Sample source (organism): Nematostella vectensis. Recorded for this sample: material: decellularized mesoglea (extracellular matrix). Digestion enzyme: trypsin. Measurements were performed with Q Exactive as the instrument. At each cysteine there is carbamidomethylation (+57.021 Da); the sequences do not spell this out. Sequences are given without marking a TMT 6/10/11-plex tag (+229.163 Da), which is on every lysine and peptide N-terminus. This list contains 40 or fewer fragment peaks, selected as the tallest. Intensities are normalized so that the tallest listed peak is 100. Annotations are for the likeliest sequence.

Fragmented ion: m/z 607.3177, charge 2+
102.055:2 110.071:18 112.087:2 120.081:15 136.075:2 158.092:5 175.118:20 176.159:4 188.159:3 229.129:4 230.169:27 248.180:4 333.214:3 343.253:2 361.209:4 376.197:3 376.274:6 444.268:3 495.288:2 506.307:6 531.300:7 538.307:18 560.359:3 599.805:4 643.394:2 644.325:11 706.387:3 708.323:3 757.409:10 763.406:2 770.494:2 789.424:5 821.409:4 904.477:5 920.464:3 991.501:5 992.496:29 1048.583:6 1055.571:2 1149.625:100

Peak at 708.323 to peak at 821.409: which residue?
Measured gap 113.086 versus residue mass 113.084: a match to leucine or isoleucine (L/I).

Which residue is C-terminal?
R (arginine).

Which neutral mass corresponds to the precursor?
The m/z less the proton mass (1.00728), all multiplied by 2, is 1212.621 Da.

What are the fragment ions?
175.118: y(1) | 506.307: y(4) | 706.387: y(6) | 361.209: b(1) | 708.323: b(4) | 821.409: b(5) | 158.092: y(1)-NH3 | 229.129: y(2)-NH3 | 376.197: y(3)-NH3 | 789.424: y(7)-CH4SO | 644.325: b(4)-CH4SO | 757.409: b(5)-CH4SO | 904.477: b(6)-CH4SO | 333.214: a(1) | 102.055: immonium E | 112.087: immonium R-NH3 | 120.081: immonium F | 230.169: cleaved tag

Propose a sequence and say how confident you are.
MM(+15.99)AEIFAR (prob. 95%)

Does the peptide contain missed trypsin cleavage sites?
No, none.